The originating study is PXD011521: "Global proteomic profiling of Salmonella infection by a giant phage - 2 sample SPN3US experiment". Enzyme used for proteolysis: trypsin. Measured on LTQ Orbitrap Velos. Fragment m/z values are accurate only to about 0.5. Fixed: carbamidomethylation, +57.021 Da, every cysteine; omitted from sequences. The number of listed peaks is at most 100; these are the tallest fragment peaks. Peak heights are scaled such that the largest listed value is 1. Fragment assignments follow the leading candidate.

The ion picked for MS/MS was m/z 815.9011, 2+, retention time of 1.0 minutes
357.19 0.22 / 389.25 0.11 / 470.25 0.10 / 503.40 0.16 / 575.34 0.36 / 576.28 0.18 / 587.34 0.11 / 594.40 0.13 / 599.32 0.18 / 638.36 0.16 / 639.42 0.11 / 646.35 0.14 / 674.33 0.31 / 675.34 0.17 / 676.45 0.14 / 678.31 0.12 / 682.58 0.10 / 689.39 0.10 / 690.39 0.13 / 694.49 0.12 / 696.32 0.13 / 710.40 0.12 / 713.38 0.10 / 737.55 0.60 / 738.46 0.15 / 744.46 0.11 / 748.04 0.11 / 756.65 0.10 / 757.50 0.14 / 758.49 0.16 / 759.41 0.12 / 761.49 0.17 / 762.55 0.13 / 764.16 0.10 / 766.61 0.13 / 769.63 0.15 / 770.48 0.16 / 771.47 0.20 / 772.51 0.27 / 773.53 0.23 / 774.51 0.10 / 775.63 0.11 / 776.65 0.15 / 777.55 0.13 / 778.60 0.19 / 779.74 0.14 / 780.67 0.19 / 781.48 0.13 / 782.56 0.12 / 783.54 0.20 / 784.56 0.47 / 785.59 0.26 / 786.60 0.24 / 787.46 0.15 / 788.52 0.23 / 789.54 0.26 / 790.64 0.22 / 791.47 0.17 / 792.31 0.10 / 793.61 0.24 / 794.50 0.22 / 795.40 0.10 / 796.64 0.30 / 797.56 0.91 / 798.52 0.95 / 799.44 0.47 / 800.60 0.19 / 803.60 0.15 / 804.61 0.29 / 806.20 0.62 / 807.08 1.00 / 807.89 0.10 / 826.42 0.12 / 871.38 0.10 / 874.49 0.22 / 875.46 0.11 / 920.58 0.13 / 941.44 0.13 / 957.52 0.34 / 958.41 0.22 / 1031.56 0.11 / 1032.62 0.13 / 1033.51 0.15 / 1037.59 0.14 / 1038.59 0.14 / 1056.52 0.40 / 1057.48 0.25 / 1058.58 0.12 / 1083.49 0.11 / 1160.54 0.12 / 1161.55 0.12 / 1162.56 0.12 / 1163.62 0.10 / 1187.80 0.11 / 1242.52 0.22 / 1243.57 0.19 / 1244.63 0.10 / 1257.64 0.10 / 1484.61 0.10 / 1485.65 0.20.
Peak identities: 389.25 (y(3) +LEK); 575.34 (y(5) +AD); 690.39 (y(6) +D); 761.49 (y(7) +A); 957.52 (y(9) +PV); 737.55 (y(13)^2+); 674.33 (b(5)); 771.47 (b(6) +P); 941.44 (b(8) +VA); 1242.52 (b(11) +DAD); 646.35 (a(5)); 1038.59 (y(10)-H2O or b(9)-H2O); 1056.52 (y(10) or b(9)); 807.08 (p-H2O^2+); 576.28 (y(5) isotope); 675.34 (b(5) isotope); 958.41 (y(9) isotope); 1243.57 (b(11) isotope)
Interpretation: (+42.01)-DRFNVPVADADLEK [25%]; alternatively (+42.01)-DRFNVPVADADIEK [25%]